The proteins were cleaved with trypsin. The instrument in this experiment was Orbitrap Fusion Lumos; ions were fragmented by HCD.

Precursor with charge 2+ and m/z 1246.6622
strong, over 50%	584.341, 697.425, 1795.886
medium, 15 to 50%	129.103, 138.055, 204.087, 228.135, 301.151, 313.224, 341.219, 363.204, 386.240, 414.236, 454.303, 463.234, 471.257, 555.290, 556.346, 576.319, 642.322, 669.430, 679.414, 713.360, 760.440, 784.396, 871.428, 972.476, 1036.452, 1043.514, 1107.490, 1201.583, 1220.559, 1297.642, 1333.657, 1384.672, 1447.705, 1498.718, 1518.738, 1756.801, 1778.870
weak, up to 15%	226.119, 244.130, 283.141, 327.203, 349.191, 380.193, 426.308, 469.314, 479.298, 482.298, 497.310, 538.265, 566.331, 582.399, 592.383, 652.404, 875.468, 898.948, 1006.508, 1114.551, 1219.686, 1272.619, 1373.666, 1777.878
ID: DKGIGLIPTVNSPGHMDAILNAMK (very strong)
Elemental formula: C108H182N30O33S2; Monoisotopic mass: 2491.2927 Da; Precursor mass error: +6.9 ppm; Stretches of unproven order: D1-K2, P8-V10, P13-H15, A18-I19, A22-K24
Identified fragments: 349.191 -> y3 +AMK | 463.234 -> y4 +N | 576.319 -> y5 +L | 760.440 -> y7 +AI | 875.468 -> y8 +D | 1006.508 -> y9 +M | 1297.642 -> y12 +PGH | 1384.672 -> y13 +S | 1498.718 -> y14 +N | 1795.886 -> y17 +PTV | 244.130 -> b2 +DK | 301.151 -> b3 +G | 414.236 -> b4 +I | 471.257 -> b5 +G | 584.341 -> b6 +L | 697.425 -> b7 +I | 129.103 -> y1-H2O | 1777.878 -> y17-H2O | 1778.870 -> y17-NH3 | 226.119 -> b2-H2O | 283.141 -> b3-H2O | 566.331 -> b6-H2O | 679.414 -> b7-H2O | 386.240 -> a4 | 556.346 -> a6 | 669.430 -> a7 | 228.135 -> internal-LN | 341.219 -> internal-ILN